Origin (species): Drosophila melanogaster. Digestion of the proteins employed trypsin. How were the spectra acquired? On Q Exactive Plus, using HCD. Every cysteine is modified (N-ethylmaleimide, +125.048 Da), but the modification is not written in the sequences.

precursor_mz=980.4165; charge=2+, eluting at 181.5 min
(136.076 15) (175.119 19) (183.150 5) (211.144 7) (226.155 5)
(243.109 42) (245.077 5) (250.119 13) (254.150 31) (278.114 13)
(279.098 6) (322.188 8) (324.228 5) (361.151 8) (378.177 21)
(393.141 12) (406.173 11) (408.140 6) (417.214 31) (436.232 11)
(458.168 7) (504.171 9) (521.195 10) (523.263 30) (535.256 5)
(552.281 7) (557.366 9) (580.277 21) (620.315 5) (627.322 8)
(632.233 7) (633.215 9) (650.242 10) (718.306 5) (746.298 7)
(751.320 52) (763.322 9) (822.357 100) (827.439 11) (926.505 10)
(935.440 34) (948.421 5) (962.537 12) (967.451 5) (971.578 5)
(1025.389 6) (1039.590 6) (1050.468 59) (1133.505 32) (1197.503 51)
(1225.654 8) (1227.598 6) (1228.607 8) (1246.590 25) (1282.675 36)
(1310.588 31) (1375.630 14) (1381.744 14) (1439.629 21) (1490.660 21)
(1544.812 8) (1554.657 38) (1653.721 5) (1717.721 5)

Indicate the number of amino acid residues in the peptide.
Peptide length = 16 residues.

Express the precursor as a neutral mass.
Evaluating 2 × (m/z − 1.00728) gives 1958.818 Da.

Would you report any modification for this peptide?
Yes. What should be reported: oxidation on M8.

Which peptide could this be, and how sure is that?
GANYDELM(+15.99)DIACSNFR (prob. 0.99)

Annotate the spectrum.
ion	m/z
imm. Y	136.076
y1	175.119
b3	243.109
int(DE)	245.077
int(NY-CO)	250.119
int(NY)	278.114
int(YD)	279.098
y2	322.188
a4	378.177
int(NYD)	393.141
b4	406.173
int(YDE)	408.140
y3	436.232
b5-NH3	504.171
b5	521.195
y4	523.263
b6-H2O	632.233
b6-NH3	633.215
b6	650.242
b7-NH3	746.298
y5	751.320
b7	763.322
y6	822.357
y7	935.440
precursor-CH4SO^2	948.421
b9	1025.389
y8	1050.468
y9-CH4SO	1133.505
y9	1197.503
y10-CH4SO	1246.590
y10	1310.588
y11-CH4SO	1375.630
y11	1439.629
y12-CH4SO	1490.660
y12	1554.657
y13-CH4SO	1653.721
y13	1717.721

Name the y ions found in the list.
y1, y2, y3, y4, y5, y6, y7, y8, y9, y10, y11, y12 and y13.

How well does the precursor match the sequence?
The error is +2.3 ppm, given a calculated m/z of 980.4142.